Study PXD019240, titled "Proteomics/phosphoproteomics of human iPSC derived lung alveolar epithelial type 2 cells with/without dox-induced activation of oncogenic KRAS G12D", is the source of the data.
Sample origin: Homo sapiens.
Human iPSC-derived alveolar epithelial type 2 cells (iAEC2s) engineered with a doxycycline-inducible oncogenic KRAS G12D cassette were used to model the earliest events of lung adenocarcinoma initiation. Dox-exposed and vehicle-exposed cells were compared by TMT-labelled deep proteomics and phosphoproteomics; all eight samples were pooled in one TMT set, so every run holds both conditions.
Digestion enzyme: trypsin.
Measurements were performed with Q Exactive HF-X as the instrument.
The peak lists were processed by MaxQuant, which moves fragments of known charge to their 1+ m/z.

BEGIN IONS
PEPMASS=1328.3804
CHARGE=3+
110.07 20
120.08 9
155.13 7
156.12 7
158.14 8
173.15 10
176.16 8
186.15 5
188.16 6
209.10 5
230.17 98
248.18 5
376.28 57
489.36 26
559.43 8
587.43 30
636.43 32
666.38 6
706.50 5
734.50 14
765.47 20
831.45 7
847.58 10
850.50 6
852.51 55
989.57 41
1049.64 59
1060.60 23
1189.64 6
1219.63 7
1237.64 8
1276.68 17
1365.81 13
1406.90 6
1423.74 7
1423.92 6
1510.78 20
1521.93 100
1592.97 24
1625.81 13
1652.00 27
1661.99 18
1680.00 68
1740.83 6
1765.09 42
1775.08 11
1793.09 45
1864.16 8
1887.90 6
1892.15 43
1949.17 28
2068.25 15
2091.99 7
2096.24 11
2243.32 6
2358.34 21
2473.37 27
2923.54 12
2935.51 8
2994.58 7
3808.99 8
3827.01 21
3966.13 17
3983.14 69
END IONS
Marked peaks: 376.28 (y1 +K[TMT6plex]), 489.36 (y2 +L), 636.43 (y3 +F), 765.47 (y4 +E), 852.51 (y5 +S), 989.57 (y6 +H), 1060.60 (y7 +A), 1189.64 (y8 +E), 1276.68 (y9 +S), 1423.74 (y10 +F), 1510.78 (y11 +S), 1625.81 (y12 +D), 1740.83 (y13 +D), 1887.90 (y14 +F), 2091.99 (y16 +GF), 587.43 (b1 +[TMT6plex]-K[TMT6plex]), 734.50 (b2 +F), 847.58 (b3 +I), 1049.64 (b5 +SD), 1406.90 (b6 +K[TMT6plex]), 1521.93 (b7 +D), 1592.97 (b8 +A), 1680.00 (b9 +S), 1793.09 (b10 +I), 1892.15 (b11 +V), 1949.17 (b12 +G), 2096.24 (b13 +F), 2243.32 (b14 +F), 2358.34 (b15 +D), 2473.37 (b16 +D), 2923.54 (b20), 2994.58 (b21 +A), 1661.99 (b9-H2O), 1775.08 (b10-H2O), 559.43 (a1), 706.50 (a2), 1652.00 (a9), 1765.09 (a10), 1864.16 (a11), 2068.25 (a13), 3983.14 (precursor), 209.10 (int(AH)), 110.07 (imm H), 120.08 (imm F), 230.17 (whole tag)
Possible peptides:
  [TMT6plex]-K[TMT6plex]FISDK[TMT6plex]DASIVGFFDDSFSEAHSEFLK[TMT6plex] [0.99]
Monoisotopic mass: 3982.1176 Da
Error: +0.5 ppm
Bond coverage: 25 of 26
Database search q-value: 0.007
Measured neutral mass: 3982.119 Da